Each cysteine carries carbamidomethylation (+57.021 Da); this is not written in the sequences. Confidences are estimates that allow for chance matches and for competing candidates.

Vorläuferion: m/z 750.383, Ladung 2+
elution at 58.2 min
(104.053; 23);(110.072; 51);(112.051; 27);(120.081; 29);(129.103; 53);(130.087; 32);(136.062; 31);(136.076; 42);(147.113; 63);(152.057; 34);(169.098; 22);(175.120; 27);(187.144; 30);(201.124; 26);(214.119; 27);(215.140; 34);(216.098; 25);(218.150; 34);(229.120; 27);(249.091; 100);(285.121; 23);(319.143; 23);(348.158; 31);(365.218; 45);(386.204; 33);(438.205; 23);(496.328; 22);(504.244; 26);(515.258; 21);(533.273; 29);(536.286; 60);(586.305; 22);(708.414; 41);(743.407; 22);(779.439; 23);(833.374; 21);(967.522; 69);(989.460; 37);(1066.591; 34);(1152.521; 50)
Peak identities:
147.113: y1 +K
496.328: y4 +HLV
708.414: y6 +PD
779.439: y7 +A
967.522: y9 +ST
1066.591: y10 +V
129.103: y1-H2O
130.087: y1-NH3
216.098: internal GSA
104.053: imm(M)
110.072: imm(H)
Rank 1: MSGSAVSTAPDHLVK
Match probability: 90%
Chemical formula: C63H106N18O22S; Calculated mass: 1498.7450 Da; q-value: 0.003; From protein: Serine/threonine-protein kinase spk-1 (spk-1, Q03563); Residues: 587-601; Precursor neutral mass: 1498.751 Da

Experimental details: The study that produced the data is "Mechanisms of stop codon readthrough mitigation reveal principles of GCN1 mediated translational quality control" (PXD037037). Species listed for the study: Caenorhabditis elegans and Homo sapiens. Proteins were proteolysed with trypsin. Run on Q Exactive HF, fragmented with HCD.